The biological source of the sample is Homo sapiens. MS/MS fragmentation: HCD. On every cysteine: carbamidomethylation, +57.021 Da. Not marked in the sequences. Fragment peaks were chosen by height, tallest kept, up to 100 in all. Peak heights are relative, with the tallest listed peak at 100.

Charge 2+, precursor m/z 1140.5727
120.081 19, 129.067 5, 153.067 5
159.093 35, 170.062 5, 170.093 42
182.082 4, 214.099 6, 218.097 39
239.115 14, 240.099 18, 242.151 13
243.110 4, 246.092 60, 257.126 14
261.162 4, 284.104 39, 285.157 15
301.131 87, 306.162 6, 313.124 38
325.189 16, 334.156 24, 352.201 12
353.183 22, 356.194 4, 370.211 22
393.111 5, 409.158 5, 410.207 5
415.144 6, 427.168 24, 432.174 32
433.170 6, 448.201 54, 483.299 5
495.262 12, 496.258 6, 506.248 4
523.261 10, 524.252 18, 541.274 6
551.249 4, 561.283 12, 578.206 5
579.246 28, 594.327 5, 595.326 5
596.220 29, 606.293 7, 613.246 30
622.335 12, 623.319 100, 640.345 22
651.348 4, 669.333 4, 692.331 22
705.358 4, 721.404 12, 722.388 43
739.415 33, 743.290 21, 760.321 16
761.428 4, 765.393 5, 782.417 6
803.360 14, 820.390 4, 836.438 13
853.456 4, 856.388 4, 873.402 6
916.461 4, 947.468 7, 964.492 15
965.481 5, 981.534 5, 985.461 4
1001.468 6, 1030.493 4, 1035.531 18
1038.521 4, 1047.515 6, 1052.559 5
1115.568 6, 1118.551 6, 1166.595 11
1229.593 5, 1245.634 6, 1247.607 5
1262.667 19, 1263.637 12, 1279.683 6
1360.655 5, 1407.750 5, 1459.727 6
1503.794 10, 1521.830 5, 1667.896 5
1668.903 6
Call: QQIGNVVNQANLQLFWNMY
Certainty: 99%
Precursor mass error: +6.6 ppm
Matched peaks:
- 623.319: b6-NH3
- 301.131: int. WN
- 246.092: int. NM
- 448.201: int. FWN
- 722.388: b7-NH3
- 218.097: int. NM-CO
- 313.124: y2
- 159.093: imm. W
- 739.415: b7
- 432.174: int. WNM
- 613.246: y4
- 596.220: y4-NH3
- 579.246: int. FWNM
- 427.168: y3
- 334.156: int. FW
- 370.211: b3
- 353.183: b3-NH3
- 640.345: b6
- 743.290: y5-NH3
- 1262.667: b12-NH3
- 120.081: imm. F
- 524.252: b5-NH3
- 240.099: b2-NH3
- 1035.531: b10-NH3
- 760.321: y5
- 964.492: b9-NH3
- 285.157: int. IGN
- 239.115: b2-H2O
- 257.126: b2
- 836.438: b8-NH3
- 242.151: int. QI
- 721.404: b7-H2O
- 352.201: b3-H2O
- 622.335: b6-H2O
- 561.283: int. LFWN
- 1166.595: b11
- 1503.794: b14-NH3
- 523.261: b5-H2O
- 541.274: b5
- 1668.903: b15 M+1
- 873.402: y6
- 1001.468: y7
- 1279.683: b12
- 306.162: int. FW-CO
- 1052.559: b10
- 409.158: y3-H2O
- 410.207: b4-NH3
- 1407.750: b13
- 1667.896: b15
- 243.110: int. NQ
- 261.162: int. LF
- 182.082: y1
- 356.194: int. NLQ
- 853.456: b8